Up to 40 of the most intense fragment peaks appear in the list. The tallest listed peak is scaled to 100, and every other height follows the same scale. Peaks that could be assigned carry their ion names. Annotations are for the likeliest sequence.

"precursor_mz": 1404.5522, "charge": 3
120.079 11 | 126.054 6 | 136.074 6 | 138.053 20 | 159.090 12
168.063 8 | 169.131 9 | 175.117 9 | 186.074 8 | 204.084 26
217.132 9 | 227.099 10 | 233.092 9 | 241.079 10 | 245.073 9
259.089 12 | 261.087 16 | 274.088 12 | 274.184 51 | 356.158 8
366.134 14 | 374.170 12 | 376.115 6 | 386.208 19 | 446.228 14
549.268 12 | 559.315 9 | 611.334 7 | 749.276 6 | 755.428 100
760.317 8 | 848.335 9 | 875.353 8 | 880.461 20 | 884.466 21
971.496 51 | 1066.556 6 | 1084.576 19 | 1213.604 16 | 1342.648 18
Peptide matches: no peptide assigned

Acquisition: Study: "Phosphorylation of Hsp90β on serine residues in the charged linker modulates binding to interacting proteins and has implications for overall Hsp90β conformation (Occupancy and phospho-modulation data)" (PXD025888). Sample origin: Homo sapiens. Source instrument: Orbitrap Fusion.